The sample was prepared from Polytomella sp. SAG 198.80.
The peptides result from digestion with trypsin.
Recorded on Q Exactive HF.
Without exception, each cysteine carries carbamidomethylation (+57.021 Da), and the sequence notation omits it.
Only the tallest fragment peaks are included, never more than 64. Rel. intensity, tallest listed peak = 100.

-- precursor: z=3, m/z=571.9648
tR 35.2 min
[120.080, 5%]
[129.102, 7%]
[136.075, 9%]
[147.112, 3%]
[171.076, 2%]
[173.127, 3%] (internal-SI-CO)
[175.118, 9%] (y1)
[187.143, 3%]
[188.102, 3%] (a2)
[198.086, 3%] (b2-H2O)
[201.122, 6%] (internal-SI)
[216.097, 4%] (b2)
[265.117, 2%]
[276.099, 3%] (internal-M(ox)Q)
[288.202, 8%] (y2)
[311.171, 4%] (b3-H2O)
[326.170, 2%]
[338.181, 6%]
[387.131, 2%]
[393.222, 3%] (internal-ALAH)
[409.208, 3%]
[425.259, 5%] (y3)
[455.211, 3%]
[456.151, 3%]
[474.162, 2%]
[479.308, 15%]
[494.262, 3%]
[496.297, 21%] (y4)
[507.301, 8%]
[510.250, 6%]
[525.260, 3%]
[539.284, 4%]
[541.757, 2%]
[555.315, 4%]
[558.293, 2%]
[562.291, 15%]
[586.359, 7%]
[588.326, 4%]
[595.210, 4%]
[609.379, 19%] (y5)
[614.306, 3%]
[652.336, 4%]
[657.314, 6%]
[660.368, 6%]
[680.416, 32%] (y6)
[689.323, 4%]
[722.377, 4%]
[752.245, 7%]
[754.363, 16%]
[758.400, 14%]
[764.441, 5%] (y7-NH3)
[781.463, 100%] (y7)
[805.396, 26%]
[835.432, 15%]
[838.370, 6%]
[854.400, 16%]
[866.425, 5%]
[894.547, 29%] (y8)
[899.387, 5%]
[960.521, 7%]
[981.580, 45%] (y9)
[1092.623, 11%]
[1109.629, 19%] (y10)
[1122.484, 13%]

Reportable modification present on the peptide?
Yes, list oxidation on M5.

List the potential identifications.
NTIEM(ox)QSITALAHLR, confident

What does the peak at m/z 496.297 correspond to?
The peak at m/z 496.297 is y4: the last 4 residues (AHLR), charge 1+.

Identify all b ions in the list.
b2.

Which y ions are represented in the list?
y1, y2, y3, y4, y5, y6, y7, y8, y9 and y10.

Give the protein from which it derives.
OBG-type G domain-containing protein (PPAR00522_LOCUS17505, A0A7S0YNC4, Polytomella parva), residues 204 to 218.